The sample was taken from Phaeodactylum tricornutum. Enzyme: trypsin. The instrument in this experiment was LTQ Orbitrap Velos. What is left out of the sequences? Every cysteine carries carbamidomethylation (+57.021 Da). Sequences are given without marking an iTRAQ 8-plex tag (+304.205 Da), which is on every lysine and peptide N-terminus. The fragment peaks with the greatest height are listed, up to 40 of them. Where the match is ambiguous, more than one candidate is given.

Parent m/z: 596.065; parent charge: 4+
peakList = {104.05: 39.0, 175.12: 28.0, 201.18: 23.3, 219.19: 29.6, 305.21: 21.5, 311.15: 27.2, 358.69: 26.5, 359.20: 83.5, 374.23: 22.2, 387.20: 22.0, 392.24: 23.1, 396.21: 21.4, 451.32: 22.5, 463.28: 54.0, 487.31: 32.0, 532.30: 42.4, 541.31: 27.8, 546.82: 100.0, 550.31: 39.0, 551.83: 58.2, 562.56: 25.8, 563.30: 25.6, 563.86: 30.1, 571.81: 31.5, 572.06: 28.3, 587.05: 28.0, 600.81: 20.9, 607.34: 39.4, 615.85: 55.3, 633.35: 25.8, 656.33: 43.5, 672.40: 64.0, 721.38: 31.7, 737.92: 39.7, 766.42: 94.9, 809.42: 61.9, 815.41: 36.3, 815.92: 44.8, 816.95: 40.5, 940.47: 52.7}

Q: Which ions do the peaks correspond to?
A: immonium M at 104.05, y(1) at 175.12, intact tag at 305.21, y(3) at 359.20, b(1) at 392.24, b(2) at 463.28, y(6)-H3PO4²⁺ at 487.31, b(3)-H2O at 532.30, y(5)-H3PO4 at 541.31, b(3) at 550.31, y(7)-H3PO4²⁺ at 551.83, y(7)²⁺ at 600.81, y(8)-H3PO4²⁺ at 615.85, b(4)-H2O at 633.35, y(8)-NH3²⁺ at 656.33, y(9)-H3PO4²⁺ at 672.40, y(9)²⁺ at 721.38, y(10)-H3PO4²⁺ at 737.92, y(11)-H3PO4²⁺ at 766.42, b(6) at 809.42, y(11)²⁺ at 815.41, y(11)²⁺ 13C at 815.92, y(12)-H3PO4²⁺ at 816.95, b(7) at 940.47

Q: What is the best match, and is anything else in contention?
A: {"SASTTGMLQEKLS[Phospho]PSR": "almost certain, 98%"}

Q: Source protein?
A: FH2 domain-containing protein (PHATRDRAFT_46029, B7FZT7), residues 1418 to 1433; it is shared, with other genes numbering 1.

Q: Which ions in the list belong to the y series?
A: y1, y3, y7, y9 and y11.